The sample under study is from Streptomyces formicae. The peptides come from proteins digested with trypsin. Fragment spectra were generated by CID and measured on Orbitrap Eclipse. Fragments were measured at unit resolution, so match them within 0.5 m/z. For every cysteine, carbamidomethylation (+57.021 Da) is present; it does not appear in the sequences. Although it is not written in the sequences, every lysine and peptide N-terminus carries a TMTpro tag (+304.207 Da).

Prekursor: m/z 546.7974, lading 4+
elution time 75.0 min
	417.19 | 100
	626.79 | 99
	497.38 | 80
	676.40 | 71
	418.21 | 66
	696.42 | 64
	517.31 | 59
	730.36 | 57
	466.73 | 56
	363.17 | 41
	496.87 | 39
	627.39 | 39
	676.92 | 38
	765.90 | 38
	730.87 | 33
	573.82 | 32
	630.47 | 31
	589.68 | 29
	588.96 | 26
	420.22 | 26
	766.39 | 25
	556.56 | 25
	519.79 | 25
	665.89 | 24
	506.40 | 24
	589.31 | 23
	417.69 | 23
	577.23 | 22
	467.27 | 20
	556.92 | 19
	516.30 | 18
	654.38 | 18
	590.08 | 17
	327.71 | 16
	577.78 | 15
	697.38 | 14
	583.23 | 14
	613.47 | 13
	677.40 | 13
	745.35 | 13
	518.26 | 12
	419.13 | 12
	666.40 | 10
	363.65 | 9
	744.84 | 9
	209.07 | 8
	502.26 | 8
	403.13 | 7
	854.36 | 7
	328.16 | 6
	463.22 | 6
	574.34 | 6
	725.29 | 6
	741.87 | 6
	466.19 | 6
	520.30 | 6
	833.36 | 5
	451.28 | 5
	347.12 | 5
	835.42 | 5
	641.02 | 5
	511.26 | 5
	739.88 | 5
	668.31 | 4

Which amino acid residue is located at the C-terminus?
Arginine (R).

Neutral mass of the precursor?
Taking the proton mass 1.00728 off the m/z and then multiplying by 4 gives 2183.160 Da.

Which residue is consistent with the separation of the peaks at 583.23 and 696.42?
With a residue mass of 113.08, leucine or isoleucine (L/I) matches the gap of 113.19.

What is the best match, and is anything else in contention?
DYIHVVDLAEAHVATAR
Match probability: 0.99
Competing matches: n/a

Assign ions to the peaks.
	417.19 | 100 b4^2+
	626.79 | 99 y12^2+
	497.38 | 80 ?
	676.40 | 71 y13^2+
	418.21 | 66 ?
	696.42 | 64 b3
	517.31 | 59 y5
	730.36 | 57 b10^2+
	466.73 | 56 b5^2+
	363.17 | 41 y7^2+
	496.87 | 39 ?
	627.39 | 39 ?
	676.92 | 38 ?
	765.90 | 38 b11^2+
	730.87 | 33 ?
	573.82 | 32 b7^2+
	630.47 | 31 b8^2+
	589.68 | 29 ?
	588.96 | 26 ?
	420.22 | 26 b1
	766.39 | 25 ?
	556.56 | 25 ?
	519.79 | 25 y10^2+
	665.89 | 24 b9^2+
	506.40 | 24 ?
	589.31 | 23 y16^3+
	417.69 | 23 ?
	577.23 | 22 y11^2+
	467.27 | 20 ?
	556.92 | 19 b12^3+
	516.30 | 18 b6^2+
	654.38 | 18 y6
	590.08 | 17 ?
	327.71 | 16 y6^2+
	577.78 | 15 ?
	697.38 | 14 b3 isotope
	583.23 | 14 b2
	613.47 | 13 b14^3+
	677.40 | 13 ?
	745.35 | 13 y14^2+
	518.26 | 12 y5 isotope
	419.13 | 12 ?
	666.40 | 10 ?
	363.65 | 9 ?
	744.84 | 9 ?
	209.07 | 8 ?
	502.26 | 8 ?
	403.13 | 7 ?
	854.36 | 7 y8
	328.16 | 6 ?
	463.22 | 6 y9^2+
	574.34 | 6 ?
	725.29 | 6 y7
	741.87 | 6 ?
	466.19 | 6 ?
	520.30 | 6 ?
	833.36 | 5 b4
	451.28 | 5 ?
	347.12 | 5 ?
	835.42 | 5 ?
	641.02 | 5 ?
	511.26 | 5 ?
	739.88 | 5 ?
	668.31 | 4 a3

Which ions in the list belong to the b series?
b1, b2, b3, b4, b5, b6, b7, b8, b9, b10, b11, b12 and b14.

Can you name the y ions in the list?
y5, y6, y7, y8, y9, y10, y11, y12, y13, y14 and y16.